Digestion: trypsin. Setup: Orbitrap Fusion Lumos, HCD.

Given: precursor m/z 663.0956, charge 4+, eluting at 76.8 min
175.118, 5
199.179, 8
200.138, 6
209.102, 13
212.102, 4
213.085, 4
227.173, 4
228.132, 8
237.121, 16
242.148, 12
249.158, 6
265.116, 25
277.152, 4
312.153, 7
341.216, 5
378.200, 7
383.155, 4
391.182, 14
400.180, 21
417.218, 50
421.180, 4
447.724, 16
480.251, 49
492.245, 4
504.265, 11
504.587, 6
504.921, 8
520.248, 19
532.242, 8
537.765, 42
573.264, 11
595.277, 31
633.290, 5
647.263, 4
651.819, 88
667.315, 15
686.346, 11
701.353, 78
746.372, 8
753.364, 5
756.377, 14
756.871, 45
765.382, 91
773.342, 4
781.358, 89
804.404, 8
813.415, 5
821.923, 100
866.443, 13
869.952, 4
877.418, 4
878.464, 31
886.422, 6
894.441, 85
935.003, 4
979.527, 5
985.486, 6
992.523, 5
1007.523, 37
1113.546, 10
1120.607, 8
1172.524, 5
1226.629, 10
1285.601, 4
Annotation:
| m/z | ion |
|---|---|
| 175.118 | y1 |
| 417.218 | y4 |
| 532.242 | y5 |
| 633.290 | y6 |
| 746.372 | y7 |
| 480.251 | y9²⁺ |
| 537.765 | y10²⁺ |
| 595.277 | y11²⁺ |
| 651.819 | y12²⁺ |
| 701.353 | y13²⁺ |
| 765.382 | y14²⁺ |
| 821.923 | y15²⁺ |
| 878.464 | y16²⁺ |
| 935.003 | y17²⁺ |
| 209.102 | b2 |
| 421.180 | b4 |
| 520.248 | b5 |
| 667.315 | b6 |
| 781.358 | b7 |
| 391.182 | b7²⁺ |
| 894.441 | b8 |
| 447.724 | b8²⁺ |
| 1007.523 | b9 |
| 504.265 | b9²⁺ |
| 1120.607 | b10 |
| 1172.524 | y11-NH3 |
| 1285.601 | y12-NH3 |
| 756.377 | y14-H2O²⁺ |
| 756.871 | y14-NH3²⁺ |
| 813.415 | y15-NH3²⁺ |
| 869.952 | y16-NH3²⁺ |
| 877.418 | b8-NH3 |
| 753.364 | a7 |
| 866.443 | a8 |
| 979.527 | a9 |
| 199.179 | internal IL-CO |
| 200.138 | internal NI-CO |
| 213.085 | internal PD |
| 227.173 | internal IL |
| 228.132 | internal NI |
| 242.148 | internal LQ |
| 312.153 | internal PDV |
| 341.216 | internal NIL |
| 573.264 | internal PDVFN |
| 686.346 | internal PDVFNI |
Proposed sequence: AHPDVFNILLQVLDDGRLTDGQGR (very high, 99%)
Chemical formula: C115H185N35O37
Monoisotopic mass: 2648.3671 Da
Mass error: -5.2 ppm
Matched intensity: 87%
Backbone bonds with an ion: 18 of 23
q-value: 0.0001
Precursor neutral mass: 2648.353 Da